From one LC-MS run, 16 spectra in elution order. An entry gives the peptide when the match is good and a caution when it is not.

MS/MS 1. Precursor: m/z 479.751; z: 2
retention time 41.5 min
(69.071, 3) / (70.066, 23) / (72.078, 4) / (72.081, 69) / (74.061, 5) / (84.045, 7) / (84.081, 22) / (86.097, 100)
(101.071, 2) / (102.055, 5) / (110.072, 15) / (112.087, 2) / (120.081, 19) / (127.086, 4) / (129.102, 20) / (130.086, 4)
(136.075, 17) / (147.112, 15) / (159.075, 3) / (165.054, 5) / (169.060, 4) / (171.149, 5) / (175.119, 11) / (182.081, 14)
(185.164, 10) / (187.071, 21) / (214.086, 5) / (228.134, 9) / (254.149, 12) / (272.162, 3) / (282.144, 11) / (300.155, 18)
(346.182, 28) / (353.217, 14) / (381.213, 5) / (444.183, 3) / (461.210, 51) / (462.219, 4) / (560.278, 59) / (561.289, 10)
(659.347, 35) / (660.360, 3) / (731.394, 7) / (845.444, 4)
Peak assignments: 175.119 [y1], 346.182 [y3], 461.210 [y4], 560.278 [y5], 659.347 [y6], 187.071 [b2], 300.155 [b3], 444.183 [y4-NH3], 169.060 [b2-H2O], 282.144 [b3-H2O], 381.213 [b4-H2O], 102.055 [a1], 159.075 [a2], 272.162 [a3], 72.081 [imm(V)], 84.045 [imm(E-H2O)], 86.097 [imm(L/I)], 112.087 [imm(R-NH3)]
Match: EGIVVN(+0.98)GNR
Chance of being right: 0.99
Other candidates: -
Molecular formula: C39H67N13O15 | Measured neutral mass: 957.487 Da

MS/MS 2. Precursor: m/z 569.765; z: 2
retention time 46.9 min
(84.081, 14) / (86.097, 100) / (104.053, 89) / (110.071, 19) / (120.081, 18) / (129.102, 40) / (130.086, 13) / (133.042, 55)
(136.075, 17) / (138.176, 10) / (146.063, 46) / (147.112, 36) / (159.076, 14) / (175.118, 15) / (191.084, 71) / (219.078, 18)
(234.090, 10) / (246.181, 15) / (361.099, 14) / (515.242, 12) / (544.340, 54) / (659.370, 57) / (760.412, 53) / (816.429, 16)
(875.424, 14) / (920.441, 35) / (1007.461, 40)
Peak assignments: 147.112 [y1], 246.181 [y2], 544.340 [y5], 659.370 [y6], 760.412 [y7], 920.441 [y8], 1007.461 [y9], 219.078 [b2], 129.102 [y1-H2O], 130.086 [y1-NH3], 361.099 [b3-H2O], 191.084 [a2], 84.081 [imm(K-NH3)], 86.097 [imm(L/I)], 104.053 [imm(M)], 133.042 [imm(C(cam))]
Match: MSC(+57.02)TN(+0.98)ANLVK
Chance of being right: 0.95
Other candidates: -
Molecular formula: C45H79N13O17S2 | Measured neutral mass: 1137.515 Da

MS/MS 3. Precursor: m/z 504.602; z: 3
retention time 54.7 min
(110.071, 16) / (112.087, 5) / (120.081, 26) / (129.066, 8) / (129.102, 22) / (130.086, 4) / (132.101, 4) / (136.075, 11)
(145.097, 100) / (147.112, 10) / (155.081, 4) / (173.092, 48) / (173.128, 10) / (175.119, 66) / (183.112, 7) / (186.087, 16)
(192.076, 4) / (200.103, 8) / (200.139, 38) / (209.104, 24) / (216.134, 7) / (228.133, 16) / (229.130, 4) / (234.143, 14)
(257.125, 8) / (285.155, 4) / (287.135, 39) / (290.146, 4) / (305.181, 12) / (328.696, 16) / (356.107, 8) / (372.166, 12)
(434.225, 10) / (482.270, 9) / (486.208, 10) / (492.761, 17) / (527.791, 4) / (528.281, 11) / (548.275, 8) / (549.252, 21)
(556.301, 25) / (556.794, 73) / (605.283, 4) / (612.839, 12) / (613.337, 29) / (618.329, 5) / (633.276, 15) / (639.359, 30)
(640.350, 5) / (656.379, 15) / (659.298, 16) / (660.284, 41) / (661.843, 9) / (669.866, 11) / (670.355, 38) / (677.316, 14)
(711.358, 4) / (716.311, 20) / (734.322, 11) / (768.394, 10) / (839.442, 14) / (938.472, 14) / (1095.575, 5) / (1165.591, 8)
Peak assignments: 175.119 [y1], 290.146 [y2], 656.379 [y5], 328.696 [y5²⁺], 492.761 [y9²⁺], 556.794 [y11²⁺], 613.337 [y12²⁺], 670.355 [y13²⁺], 173.092 [b2], 287.135 [b3], 528.281 [b6], 639.359 [y5-NH3], 768.394 [y6-NH3], 839.442 [y7-NH3], 548.275 [y11-NH3²⁺], 661.843 [y13-NH3²⁺], 155.081 [b2-H2O], 145.097 [a2], 129.066 [int(GA)], 186.087 [int(AN)], 200.103 [int(AGA)], 200.139 [int(NL-CO)], 228.133 [int(NL)], 257.125 [int(GAGA)], 285.155 [int(NLG)], 482.270 [int(PLRD)], 112.087 [imm(R-NH3)]
Match: TANLGAGAAQ(+0.98)PLRDR
Chance of being right: 0.98
Other candidates: -
Molecular formula: C62H106N22O22 | Measured neutral mass: 1510.784 Da

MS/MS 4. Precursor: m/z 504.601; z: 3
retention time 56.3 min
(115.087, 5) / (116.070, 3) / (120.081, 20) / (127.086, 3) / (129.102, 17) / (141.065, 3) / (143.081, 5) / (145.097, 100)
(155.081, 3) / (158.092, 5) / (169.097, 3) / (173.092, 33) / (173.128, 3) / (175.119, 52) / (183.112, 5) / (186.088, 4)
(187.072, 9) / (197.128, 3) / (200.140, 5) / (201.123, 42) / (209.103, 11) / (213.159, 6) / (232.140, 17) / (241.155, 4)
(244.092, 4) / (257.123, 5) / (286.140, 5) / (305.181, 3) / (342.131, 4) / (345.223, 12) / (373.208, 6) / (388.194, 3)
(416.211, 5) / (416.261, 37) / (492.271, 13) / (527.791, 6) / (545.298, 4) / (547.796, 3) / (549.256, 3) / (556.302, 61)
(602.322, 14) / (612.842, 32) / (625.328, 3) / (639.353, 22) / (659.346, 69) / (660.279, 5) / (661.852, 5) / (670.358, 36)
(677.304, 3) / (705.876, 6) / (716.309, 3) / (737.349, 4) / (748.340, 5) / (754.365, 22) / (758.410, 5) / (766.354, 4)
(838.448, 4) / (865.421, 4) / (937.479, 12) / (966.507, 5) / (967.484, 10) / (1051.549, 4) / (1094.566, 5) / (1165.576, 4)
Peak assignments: 175.119 [y1], 232.140 [y2], 345.223 [y3], 416.261 [y4], 545.298 [y5], 602.322 [y6], 659.346 [y7], 758.410 [y8], 200.140 [b2], 625.328 [b6], 754.365 [b7], 967.484 [b10], 158.092 [y1-NH3], 183.112 [b2-NH3], 737.349 [b7-NH3], 244.092 [int(GGE)], 286.140 [int(EVG)], 342.131 [int(PDE)]
Match: AKVNPDEVGGEALGR
Chance of being right: 0.99
Other candidates: -
Molecular formula: C63H106N20O23 | Measured neutral mass: 1510.781 Da | Cleavage: one end was not made by the enzyme

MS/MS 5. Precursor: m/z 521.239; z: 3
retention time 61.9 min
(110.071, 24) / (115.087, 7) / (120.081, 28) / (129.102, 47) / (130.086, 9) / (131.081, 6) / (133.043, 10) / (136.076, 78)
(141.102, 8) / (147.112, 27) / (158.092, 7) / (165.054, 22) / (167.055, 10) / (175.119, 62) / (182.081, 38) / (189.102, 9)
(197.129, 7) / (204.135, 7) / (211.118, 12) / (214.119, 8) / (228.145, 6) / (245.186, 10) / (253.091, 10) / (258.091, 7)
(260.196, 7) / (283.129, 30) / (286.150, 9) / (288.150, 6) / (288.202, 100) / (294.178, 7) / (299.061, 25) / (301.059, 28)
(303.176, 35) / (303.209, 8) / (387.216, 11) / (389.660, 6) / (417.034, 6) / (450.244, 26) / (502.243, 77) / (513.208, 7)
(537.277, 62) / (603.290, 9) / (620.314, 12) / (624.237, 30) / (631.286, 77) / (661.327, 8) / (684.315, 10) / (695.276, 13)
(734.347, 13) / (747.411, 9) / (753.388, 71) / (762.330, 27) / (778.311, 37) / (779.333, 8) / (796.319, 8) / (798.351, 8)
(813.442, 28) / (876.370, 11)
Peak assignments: 175.119 [y1], 303.176 [y2], 450.244 [y3], 537.277 [y4], 684.315 [y5], 798.351 [y6], 288.150 [b2], 387.216 [b3], 502.243 [b4], 631.286 [b5], 762.330 [b6], 876.370 [b7], 158.092 [y1-NH3], 286.150 [y2-NH3], 620.314 [y5-CH4SO], 603.290 [a5], 120.081 [imm(F)]
Match: RMVDEMNM(+15.99)SFQR isolated at M+2
Chance of being right: 0.90
Other candidates: -
Molecular formula: C62H102N20O21S3 | Measured neutral mass: 1560.695 Da (M+2 peak)

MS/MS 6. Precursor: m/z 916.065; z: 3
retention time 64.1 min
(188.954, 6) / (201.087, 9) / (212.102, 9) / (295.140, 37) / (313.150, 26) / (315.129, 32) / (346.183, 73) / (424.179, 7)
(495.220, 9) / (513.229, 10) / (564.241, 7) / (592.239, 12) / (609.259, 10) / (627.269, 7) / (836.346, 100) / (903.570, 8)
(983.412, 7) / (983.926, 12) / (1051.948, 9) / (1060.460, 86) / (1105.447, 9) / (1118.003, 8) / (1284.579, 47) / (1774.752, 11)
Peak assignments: 346.183 [y3], 836.346 [y9], 1105.447 [y12], 1060.460 [y22²⁺], 201.087 [b2], 315.129 [b3], 513.229 [b5], 627.269 [b6], 1051.948 [y22-NH3²⁺], 495.220 [b5-H2O], 609.259 [b6-H2O], 212.102 [int(NP)], 295.140 [int(NPT-H2O)], 313.150 [int(NPT)]
Match: AENPTNPGPGGSGYWRPGN(+0.98)SGSGSDGNR
Chance of being right: 0.90
Other candidates: -
Molecular formula: C112H164N38O44 | Measured neutral mass: 2745.173 Da

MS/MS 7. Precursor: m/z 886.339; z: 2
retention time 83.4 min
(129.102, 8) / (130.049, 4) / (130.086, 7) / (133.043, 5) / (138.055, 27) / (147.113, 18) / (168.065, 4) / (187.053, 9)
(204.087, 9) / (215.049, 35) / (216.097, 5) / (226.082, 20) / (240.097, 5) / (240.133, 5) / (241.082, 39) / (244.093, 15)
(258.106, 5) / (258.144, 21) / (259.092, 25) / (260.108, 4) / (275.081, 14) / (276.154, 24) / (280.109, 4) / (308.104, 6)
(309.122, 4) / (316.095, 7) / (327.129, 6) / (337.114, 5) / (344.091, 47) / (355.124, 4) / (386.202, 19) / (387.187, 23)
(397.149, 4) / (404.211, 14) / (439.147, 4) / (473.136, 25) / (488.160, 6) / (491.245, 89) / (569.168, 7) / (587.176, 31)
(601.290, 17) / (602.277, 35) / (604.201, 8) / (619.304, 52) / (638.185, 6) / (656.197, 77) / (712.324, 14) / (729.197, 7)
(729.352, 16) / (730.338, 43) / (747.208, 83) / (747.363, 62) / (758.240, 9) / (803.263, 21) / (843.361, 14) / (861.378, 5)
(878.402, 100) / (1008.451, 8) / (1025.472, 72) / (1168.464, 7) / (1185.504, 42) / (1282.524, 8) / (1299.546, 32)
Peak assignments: 147.113 [y1], 276.154 [y2], 404.211 [y3], 491.245 [y4], 619.304 [y5], 747.363 [y6], 878.402 [y7], 1025.472 [y8], 1185.504 [y9], 1299.546 [y10], 215.049 [b2], 344.091 [b3], 473.136 [b4], 587.176 [b5], 747.208 [b6], 129.102 [y1-H2O], 130.086 [y1-NH3], 258.144 [y2-H2O], 386.202 [y3-H2O], 387.187 [y3-NH3], 601.290 [y5-H2O], 602.277 [y5-NH3], 729.352 [y6-H2O], 730.338 [y6-NH3], 861.378 [y7-NH3], 1008.451 [y8-NH3], 1282.524 [y10-NH3], 569.168 [b5-H2O], 729.197 [b6-H2O], 187.053 [a2], 316.095 [a3], 216.097 [int(QS)], 226.082 [int(EN-H2O)], 240.097 [int(QE-H2O)], 241.082 [int(EE-H2O)], 244.093 [int(EN)], 258.106 [int(QE)], 259.092 [int(EE)], 260.108 [int(MQ)], 275.081 [int(NC(+57.02))], 280.109 [int(C(+57.02)F-CO)], 308.104 [int(C(+57.02)F)], 439.147 [int(C(+57.02)FM)], 133.043 [imm(C(cam))]
Match: C(+39.99)AEENC(+57.02)FMQQSQEK
Chance of being right: 0.75
Other candidates: -
Measured neutral mass: 1770.663 Da

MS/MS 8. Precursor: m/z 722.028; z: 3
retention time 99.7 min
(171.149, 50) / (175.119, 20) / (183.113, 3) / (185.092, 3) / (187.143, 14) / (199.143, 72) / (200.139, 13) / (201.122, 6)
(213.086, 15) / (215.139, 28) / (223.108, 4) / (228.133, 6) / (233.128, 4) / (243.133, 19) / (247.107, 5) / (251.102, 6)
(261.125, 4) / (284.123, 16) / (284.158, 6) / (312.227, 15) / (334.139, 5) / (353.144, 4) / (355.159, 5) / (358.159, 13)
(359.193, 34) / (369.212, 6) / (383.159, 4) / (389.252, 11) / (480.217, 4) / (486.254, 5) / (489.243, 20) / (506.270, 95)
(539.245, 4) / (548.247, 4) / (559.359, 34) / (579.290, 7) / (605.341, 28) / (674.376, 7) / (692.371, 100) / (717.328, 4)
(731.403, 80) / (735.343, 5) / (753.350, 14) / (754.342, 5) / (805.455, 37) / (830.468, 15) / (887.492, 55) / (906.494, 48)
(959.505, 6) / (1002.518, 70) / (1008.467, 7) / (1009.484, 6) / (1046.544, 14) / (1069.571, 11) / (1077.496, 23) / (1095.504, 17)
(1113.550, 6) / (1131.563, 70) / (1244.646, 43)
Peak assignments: 175.119 [y1], 506.270 [y4], 605.341 [y5], 692.371 [y6], 805.455 [y7], 906.494 [y8], 1069.571 [y9], 228.133 [b2], 480.217 [b4], 579.290 [b5], 753.350 [b7], 1008.467 [b10], 1095.504 [b11], 489.243 [y4-NH3], 735.343 [b7-H2O], 1077.496 [b11-H2O], 539.245 [b11-H2O²⁺], 200.139 [a2], 284.158 [int(SVP)]
Match: NLN(+0.98)HVSSPSASYTLSVPYAR
Chance of being right: 0.80
Other candidates: N(+0.98)LNHVSSPSASYTLSVPYAR, probability 0.20
The peaks do not settle the modification site.
Measured neutral mass: 2163.062 Da

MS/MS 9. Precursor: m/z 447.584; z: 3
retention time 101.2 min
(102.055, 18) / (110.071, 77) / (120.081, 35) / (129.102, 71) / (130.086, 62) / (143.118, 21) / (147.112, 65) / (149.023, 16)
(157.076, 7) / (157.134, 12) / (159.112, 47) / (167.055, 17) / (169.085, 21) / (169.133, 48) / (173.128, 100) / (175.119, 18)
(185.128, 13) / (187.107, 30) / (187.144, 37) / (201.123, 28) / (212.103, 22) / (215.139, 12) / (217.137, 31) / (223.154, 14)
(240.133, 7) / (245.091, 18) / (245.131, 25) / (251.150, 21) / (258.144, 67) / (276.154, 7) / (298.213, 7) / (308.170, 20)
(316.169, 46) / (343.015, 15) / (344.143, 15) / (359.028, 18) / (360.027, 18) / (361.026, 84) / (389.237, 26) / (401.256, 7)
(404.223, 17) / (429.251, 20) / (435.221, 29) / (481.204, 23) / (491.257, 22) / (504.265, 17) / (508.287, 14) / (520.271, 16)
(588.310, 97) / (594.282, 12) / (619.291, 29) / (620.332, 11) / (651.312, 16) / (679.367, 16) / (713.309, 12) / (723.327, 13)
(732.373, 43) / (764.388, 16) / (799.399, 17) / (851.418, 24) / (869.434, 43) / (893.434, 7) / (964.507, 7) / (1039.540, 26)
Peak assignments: 147.112 [y1], 276.154 [y2], 389.237 [y3], 504.265 [y4], 619.291 [y5], 732.373 [y6], 869.434 [y7], 435.221 [y7²⁺], 1039.540 [y9], 520.271 [y9²⁺], 620.332 [y11²⁺], 187.107 [b2], 129.102 [y1-H2O], 130.086 [y1-NH3], 258.144 [y2-H2O], 851.418 [y7-H2O], 964.507 [y8-H2O], 159.112 [a2], 308.170 [int(GIH)], 344.143 [int(IDD)], 481.204 [int(HIDD)], 102.055 [imm(E)], 110.071 [imm(H)]
Match: VSIGIHIDDLEK isolated at M+2
Chance of being right: 0.99
Other candidates: -
Molecular formula: C59H99N15O20 | Measured neutral mass: 1339.730 Da (M+2 peak)

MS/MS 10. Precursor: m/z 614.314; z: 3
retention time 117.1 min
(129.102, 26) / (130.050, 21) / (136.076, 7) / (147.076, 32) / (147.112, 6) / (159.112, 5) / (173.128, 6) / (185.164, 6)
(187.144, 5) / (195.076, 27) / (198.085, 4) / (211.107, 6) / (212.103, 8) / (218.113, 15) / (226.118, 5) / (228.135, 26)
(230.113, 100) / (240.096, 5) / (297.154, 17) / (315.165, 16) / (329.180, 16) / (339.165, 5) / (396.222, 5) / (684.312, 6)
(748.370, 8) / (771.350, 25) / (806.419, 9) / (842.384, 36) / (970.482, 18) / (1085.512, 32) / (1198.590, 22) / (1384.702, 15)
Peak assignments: 147.076 [y1], 218.113 [y2], 684.312 [y6], 771.350 [y7], 842.384 [y8], 970.482 [y9], 1085.512 [y10], 1198.590 [y11], 1384.702 [y13], 806.419 [y15²⁺], 230.113 [b2], 329.180 [b3], 130.050 [y1-NH3], 748.370 [y14-NH3²⁺], 212.103 [b2-H2O], 228.135 [int(QV)], 297.154 [int(VQS-H2O)], 315.165 [int(VQS)]
Match: TQVQSVIDKASETLTAQ plus a sodium ion in place of a proton (+21.982 Da), site not determined
Chance of being right: 0.90
Other candidates: -
Measured neutral mass: 1839.920 Da

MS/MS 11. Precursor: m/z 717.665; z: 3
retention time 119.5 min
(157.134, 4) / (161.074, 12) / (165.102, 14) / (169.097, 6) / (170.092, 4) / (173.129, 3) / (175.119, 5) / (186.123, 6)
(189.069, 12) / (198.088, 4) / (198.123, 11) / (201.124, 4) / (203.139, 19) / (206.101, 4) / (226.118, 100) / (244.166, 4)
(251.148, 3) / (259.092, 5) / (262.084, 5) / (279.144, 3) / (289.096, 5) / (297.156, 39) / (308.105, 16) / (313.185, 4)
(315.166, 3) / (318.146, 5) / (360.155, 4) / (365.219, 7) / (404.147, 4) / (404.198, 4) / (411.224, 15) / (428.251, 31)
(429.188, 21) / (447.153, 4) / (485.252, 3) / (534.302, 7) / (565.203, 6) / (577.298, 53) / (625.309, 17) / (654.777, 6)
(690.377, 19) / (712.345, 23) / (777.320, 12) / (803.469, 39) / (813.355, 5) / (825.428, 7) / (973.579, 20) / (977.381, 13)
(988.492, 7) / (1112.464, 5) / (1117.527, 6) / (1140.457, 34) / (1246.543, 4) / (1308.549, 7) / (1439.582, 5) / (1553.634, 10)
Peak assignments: 203.139 [y2], 428.251 [y4], 308.105 [b2], 565.203 [b4], 977.381 [b7], 1140.457 [b8], 1308.549 [b10], 654.777 [b10²⁺], 1439.582 [b11], 1553.634 [b13], 777.320 [b13²⁺], 313.185 [y3-H2O], 411.224 [y4-NH3], 1112.464 [a8], 297.156 [int(APQ)], 429.188 [int(QHY)]
Match: FC(+57.02)QEFQHYPAMGGVAPQAL
Chance of being right: 0.99
Other candidates: -
Molecular formula: C97H139N25O27S2 | Measured neutral mass: 2149.973 Da | Cleavage: one end was not made by the enzyme

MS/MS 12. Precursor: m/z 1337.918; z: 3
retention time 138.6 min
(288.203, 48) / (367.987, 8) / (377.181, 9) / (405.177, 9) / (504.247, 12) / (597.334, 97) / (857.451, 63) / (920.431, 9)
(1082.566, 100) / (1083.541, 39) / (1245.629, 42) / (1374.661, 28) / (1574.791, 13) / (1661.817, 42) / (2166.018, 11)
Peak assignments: 288.203 [y2], 597.334 [y5], 857.451 [y7], 1082.566 [y9], 1245.629 [y10], 1374.661 [y11], 1574.791 [y13], 1661.817 [y14], 405.177 [int(PSGY)], 504.247 [int(PSGYV)]
Match: DGQSC(+57.02)QAEC(+57.02)SSELYTEPSGYVSSLEYPQPYPPDLR isolated at M+2
Chance of being right: 0.55
Other candidates: -
Measured neutral mass: 4010.732 Da (M+2 peak)

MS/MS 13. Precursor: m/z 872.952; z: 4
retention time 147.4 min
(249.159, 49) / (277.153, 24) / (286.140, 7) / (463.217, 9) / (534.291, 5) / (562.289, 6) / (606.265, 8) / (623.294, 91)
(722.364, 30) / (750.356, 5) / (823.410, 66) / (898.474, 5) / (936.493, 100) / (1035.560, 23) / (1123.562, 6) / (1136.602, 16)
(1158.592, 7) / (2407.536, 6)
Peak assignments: 623.294 [y5], 722.364 [y6], 823.410 [y7], 936.493 [y8], 1035.560 [y9], 1136.602 [y10], 277.153 [b2], 463.217 [b4], 562.289 [b5], 1123.562 [b10], 606.265 [y5-NH3], 249.159 [a2], 534.291 [a5], 286.140 [int(GEV)]
Match: LYGEVTSPLYPKPYPSDLETTTVITVPMGYR isolated at M+1
Chance of being right: 0.90
Other candidates: -
Molecular formula: C161H247N35O49S | Measured neutral mass: 3487.779 Da (M+1 peak)

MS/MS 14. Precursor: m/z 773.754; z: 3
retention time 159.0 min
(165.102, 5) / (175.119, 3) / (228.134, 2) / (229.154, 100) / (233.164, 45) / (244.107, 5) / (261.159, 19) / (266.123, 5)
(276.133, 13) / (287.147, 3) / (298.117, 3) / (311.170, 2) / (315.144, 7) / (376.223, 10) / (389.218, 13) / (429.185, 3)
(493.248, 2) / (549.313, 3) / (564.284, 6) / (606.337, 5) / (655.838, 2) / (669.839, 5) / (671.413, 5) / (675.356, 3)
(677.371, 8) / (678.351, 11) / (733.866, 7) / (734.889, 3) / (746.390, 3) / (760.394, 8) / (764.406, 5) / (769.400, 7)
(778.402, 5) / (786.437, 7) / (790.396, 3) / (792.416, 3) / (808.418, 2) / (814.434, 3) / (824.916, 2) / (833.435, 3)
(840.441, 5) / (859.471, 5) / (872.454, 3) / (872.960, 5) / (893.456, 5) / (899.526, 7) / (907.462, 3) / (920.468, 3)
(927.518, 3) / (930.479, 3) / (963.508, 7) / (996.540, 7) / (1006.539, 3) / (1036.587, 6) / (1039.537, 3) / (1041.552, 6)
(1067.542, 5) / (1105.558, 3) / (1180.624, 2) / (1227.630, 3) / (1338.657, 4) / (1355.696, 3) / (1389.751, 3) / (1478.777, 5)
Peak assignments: 229.154 [y2], 376.223 [y3], 1389.751 [y13], 261.159 [b2], 389.218 [b3], 930.479 [b7], 1067.542 [b8], 1180.624 [b9], 1478.777 [b13], 808.418 [b14²⁺], 872.454 [b15²⁺], 963.508 [b17-H2O²⁺], 233.164 [a2], 1039.537 [a8], 228.134 [int(NI)], 266.123 [int(HQ)], 276.133 [int(FQ)], 287.147 [int(QW-CO)], 315.144 [int(QW)], 429.185 [int(WQN)], 493.248 [int(QNIH)], 872.960 [b15²⁺ 13C]
Match: IFQWQNIHLAGGLHQLSFPL
Chance of being right: 0.99
Other candidates: -
Molecular formula: C111H163N29O26 | Measured neutral mass: 2318.240 Da | Cleavage: one end was not made by the enzyme

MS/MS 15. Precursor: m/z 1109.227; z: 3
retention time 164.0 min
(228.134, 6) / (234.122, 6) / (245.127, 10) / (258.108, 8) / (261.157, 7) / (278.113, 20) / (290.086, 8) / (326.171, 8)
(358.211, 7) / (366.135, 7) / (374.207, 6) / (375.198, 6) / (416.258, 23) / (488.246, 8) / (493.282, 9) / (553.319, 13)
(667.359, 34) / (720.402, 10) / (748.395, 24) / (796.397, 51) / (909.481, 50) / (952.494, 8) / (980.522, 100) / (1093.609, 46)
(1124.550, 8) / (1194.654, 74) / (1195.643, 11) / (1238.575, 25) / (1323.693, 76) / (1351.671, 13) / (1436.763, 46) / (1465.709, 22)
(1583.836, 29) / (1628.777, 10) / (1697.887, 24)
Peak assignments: 416.258 [y4], 553.319 [y5], 667.359 [y6], 796.397 [y7], 909.481 [y8], 980.522 [y9], 1093.609 [y10], 1194.654 [y11], 1323.693 [y12], 1436.763 [y13], 1583.836 [y14], 1697.887 [y15], 245.127 [b2], 358.211 [b3], 748.395 [b6], 952.494 [b8], 1238.575 [b11], 1351.671 [b12], 1465.709 [b13], 1628.777 [b14], 720.402 [a6], 228.134 [int(NL)], 261.157 [int(FL)], 278.113 [int(YN)], 374.207 [int(PLY)], 375.198 [int(NFL)], 488.246 [int(PLYN)]
Match: FPLYNLGFGNN(+0.98)LNYNFLETLALENHGLAR
Chance of being right: 0.55
Other candidates: FPLYNLGFGN(+0.98)NLNYNFLETLALENHGLAR, probability 0.35
The peaks do not settle the modification site.
Measured neutral mass: 3324.659 Da

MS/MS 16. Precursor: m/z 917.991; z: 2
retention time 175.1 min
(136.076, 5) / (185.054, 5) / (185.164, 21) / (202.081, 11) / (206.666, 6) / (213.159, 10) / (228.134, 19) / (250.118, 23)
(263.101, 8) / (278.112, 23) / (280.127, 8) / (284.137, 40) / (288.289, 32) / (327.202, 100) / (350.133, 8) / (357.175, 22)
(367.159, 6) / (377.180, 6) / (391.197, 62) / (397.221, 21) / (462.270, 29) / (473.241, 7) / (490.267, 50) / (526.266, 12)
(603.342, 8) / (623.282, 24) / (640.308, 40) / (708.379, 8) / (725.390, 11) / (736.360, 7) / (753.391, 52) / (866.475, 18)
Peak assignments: 280.127 [y2], 367.159 [y3], 213.159 [b2], 327.202 [b3], 490.267 [b4], 603.342 [b5], 263.101 [y2-NH3], 350.133 [y3-NH3], 473.241 [b4-NH3], 185.164 [a2], 462.270 [a4], 357.175 [int(IEN)], 391.197 [int(INY)], 397.221 [int(IPW)], 526.266 [int(PWIE)], 640.308 [int(PWIEN)], 753.391 [int(PWIENI)], 136.076 [imm(Y)]
Match: VINYIPWIENIISNF
Chance of being right: 0.90
Other candidates: -
Molecular formula: C89H131N19O23 | Measured neutral mass: 1833.967 Da

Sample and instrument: Digested with trypsin. Instrument used: Q Exactive Plus.